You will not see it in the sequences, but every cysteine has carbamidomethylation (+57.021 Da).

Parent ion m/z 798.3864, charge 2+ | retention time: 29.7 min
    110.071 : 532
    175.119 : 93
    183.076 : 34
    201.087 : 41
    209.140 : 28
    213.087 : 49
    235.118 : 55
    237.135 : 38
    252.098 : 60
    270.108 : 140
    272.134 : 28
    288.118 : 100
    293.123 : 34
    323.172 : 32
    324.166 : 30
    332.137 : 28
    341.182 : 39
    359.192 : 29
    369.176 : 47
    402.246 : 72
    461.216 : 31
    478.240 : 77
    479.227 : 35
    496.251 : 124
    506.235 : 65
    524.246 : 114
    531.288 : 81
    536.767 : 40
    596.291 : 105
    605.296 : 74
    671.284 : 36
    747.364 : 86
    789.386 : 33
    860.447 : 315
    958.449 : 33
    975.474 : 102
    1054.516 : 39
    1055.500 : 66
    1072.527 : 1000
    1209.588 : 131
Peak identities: {"y1": 175.119, "y3": 402.246, "y4": 531.288, "y6": 747.364, "y7": 860.447, "y8": 975.474, "y9": 1072.527, "y9^2+": 536.767, "y10": 1209.588, "y10^2+": 605.296, "b2": 201.087, "b3": 288.118, "b5": 524.246, "y2-NH3": 272.134, "y8-NH3": 958.449, "y9-H2O": 1054.516, "y9-NH3": 1055.500, "y10-H2O^2+": 596.291, "b2-H2O": 183.076, "b3-H2O": 270.108, "b4-H2O": 369.176, "b5-H2O": 506.235, "a5": 496.251, "precursor-H2O^2+": 789.386, "int VH-CO": 209.140, "int PD": 213.087, "int HP": 235.118, "int VH": 237.135, "int SVH": 324.166, "int PDISEE": 671.284, "immonium H": 110.071}
Best hit: EASVHPDISEELNR
Confidence: firm, 99%
Next best: none close
Molecular formula: C66H106N20O26 | Calculated mass: 1594.7587 Da | Precursor error: -0.3 ppm | Bond coverage: 10 of 13 | Precursor neutral mass: 1594.758 Da

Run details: The sample: run type: standard. Precursor fragmentation: HCD. The sample consists of synthetic peptides.